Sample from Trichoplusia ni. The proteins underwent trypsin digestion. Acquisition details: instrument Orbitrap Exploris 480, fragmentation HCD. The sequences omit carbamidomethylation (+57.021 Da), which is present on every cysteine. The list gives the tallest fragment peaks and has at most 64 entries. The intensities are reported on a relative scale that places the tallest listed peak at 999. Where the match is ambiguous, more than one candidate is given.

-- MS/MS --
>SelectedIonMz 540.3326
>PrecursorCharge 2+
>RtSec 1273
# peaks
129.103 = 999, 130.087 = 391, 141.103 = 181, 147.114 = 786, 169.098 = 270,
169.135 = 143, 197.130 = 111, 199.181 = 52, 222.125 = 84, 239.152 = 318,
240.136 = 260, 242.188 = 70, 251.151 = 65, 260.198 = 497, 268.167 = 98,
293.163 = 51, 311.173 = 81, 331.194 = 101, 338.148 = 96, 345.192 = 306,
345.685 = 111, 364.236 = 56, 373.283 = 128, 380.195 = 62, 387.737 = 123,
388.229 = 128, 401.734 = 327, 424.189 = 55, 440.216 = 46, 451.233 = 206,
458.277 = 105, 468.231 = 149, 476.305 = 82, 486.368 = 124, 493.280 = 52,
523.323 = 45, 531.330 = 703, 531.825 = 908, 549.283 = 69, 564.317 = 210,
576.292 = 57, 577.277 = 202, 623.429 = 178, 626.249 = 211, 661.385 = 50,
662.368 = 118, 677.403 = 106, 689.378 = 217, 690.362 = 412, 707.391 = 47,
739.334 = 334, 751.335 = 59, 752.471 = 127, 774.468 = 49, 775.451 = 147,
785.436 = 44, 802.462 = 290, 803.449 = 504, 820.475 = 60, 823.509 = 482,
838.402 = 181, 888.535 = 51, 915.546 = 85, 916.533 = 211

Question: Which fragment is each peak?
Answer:
| m/z | ion |
|---|---|
| 129.103 | y1-H2O |
| 130.087 | y1-NH3 |
| 147.114 | y1 |
| 239.152 | b2-H2O |
| 240.136 | b2-NH3 |
| 242.188 | y2-H2O |
| 251.151 | int(HL) |
| 260.198 | y2 |
| 311.173 | b3-NH3 |
| 338.148 | int(AEH) |
| 345.192 | b6-H2O²⁺ |
| 345.685 | b6-NH3²⁺ |
| 364.236 | int(HLI) |
| 373.283 | y3 |
| 380.195 | int(EHL) |
| 401.734 | b7-H2O²⁺ |
| 440.216 | b4-NH3 |
| 451.233 | int(AEHL) |
| 458.277 | b8-H2O²⁺ |
| 476.305 | y8²⁺ |
| 486.368 | y4 |
| 493.280 | int(EHLI) |
| 531.330 | parent-H2O²⁺ |
| 531.825 | parent-NH3²⁺ |
| 576.292 | b5-H2O |
| 577.277 | b5-NH3 |
| 623.429 | y5 |
| 689.378 | b6-H2O |
| 690.362 | b6-NH3 |
| 707.391 | b6 |
| 752.471 | y6 |
| 802.462 | b7-H2O |
| 803.449 | b7-NH3 |
| 820.475 | b7 |
| 823.509 | y7 |
| 915.546 | b8-H2O |
| 916.533 | b8-NH3 |

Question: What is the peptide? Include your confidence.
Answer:
1. QKAEHLIIK: very high, 99%